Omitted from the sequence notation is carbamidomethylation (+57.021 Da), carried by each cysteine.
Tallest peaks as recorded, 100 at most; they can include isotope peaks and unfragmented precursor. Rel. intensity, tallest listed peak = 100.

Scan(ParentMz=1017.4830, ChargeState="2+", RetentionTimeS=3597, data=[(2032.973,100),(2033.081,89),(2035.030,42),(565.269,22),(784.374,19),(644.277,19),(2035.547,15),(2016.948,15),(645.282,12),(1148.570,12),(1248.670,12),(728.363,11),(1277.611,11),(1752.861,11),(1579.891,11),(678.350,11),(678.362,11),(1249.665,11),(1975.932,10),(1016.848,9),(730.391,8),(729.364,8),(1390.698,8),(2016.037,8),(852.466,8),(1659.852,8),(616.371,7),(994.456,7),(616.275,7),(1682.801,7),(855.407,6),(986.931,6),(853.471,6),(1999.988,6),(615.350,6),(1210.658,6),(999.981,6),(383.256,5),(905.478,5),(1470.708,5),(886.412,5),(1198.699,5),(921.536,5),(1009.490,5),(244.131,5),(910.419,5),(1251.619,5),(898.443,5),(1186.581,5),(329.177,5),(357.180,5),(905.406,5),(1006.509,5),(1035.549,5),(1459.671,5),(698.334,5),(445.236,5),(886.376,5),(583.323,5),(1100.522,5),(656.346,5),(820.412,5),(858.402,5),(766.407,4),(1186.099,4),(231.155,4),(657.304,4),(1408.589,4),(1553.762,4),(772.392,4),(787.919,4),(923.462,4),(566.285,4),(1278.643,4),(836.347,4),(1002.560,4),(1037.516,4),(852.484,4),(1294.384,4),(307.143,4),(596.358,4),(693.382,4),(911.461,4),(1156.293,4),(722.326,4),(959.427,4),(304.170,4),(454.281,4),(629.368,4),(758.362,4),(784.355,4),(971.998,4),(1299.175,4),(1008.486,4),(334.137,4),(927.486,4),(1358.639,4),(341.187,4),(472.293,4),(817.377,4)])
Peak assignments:
| m/z | ion |
|---|---|
| 565.269 | y4+ |
| 678.362 | y5+ |
| 905.478 | y7+ |
| 1148.570 | y9+ |
| 1277.611 | y10+ |
| 1390.698 | y11+ |
| 1553.762 | y12+ |
| 1682.801 | y13+ |
| 644.277 | b5+ |
| 886.412 | b7+ |
| 566.285 | y9-NH3++ |
| 616.275 | a5+ |
| 858.402 | a7+ |
| 1008.486 | prec-H2O++ |
| 645.282 | b5+ M+1 |
Possible sequences:
1. FGFEYIENENLIFNER 90%
Mods: none | Elemental formula: C94H132N22O29 | Precursor mass error: -0.8 ppm | Precursor neutral mass: 2032.951 Da | Order not shown by the fragments: F1-F3, N8-E9, N10-L11, F13-R16

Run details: The sample comes from Chryseobacterium nematophagum. Sample conditions: material: culture supernatant (secreted proteins); time: overnight culture; extract: TCA precipitation. Digested with trypsin. The spectra were recorded on timsTOF HT.